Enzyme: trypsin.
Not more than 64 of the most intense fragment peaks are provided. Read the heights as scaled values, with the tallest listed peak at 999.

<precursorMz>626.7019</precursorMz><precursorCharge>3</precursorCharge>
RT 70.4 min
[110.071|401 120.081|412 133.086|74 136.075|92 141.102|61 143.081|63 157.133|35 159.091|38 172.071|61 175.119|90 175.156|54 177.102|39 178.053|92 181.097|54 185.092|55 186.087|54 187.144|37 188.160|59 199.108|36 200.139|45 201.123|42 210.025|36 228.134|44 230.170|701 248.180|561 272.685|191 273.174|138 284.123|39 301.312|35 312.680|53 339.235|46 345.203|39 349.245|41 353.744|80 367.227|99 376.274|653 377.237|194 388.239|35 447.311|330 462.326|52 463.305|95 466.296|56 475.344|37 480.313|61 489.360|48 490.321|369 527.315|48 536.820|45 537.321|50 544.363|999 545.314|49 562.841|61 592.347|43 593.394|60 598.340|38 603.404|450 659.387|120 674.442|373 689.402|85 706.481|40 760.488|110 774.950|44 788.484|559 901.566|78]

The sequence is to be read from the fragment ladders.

The 3+ precursor ion, m/z 626.7019, has neutral mass 1877.084 Da.

The y ions, taken from the C-terminus, build up from water plus a proton (19.018):
y1 376.274: +357.256 = K(+229.16)
y2 447.311: +71.037 = A
y3 544.363: +97.052 = P
y4 659.387: +115.024 = D
Remainder from the last y ion to MH+: 1218.70 = a stretch that the mass alone does not identify

b series, reading in from the N-terminus, initial value a proton (1.007):
b1 377.237: +376.230 = F with the terminal +229.16
b2 490.321: +113.084 = L/I
b3 603.404: +113.083 = L/I
b4 674.442: +71.038 = A
b5 788.484: +114.042 = N
b6 901.566: +113.082 = L/I

From b 901.566, y 659.387 and the neutral mass: 318.15 = a stretch that the mass alone does not identify

So far the sequence reads (+229.16)-FLLANL[318.15]DPAK(+229.16), with masses in place of the unread parts. Any L could be I.

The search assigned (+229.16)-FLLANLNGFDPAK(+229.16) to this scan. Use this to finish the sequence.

NGF weighs 318.133, for the gap of 318.15.
Whole peptide: calculated 1877.082 Da, measured 1877.084.

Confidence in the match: high
Annotated peaks:
- y3, 544.363
- whole tag, 230.170
- y1, 376.274
- b5, 788.484
- b3, 603.404
- immonium F, 120.081
- b4, 674.442
- b2, 490.321
- y2, 447.311
- b1, 377.237
- y3++, 272.685
- y4, 659.387
- a5, 760.488
- b6, 901.566
- int(NG), 172.071
- int(AN), 186.087
- a2, 462.326
- int(NL-CO), 200.139
- int(NL), 228.134
- a1, 349.245
- int(DPA), 284.123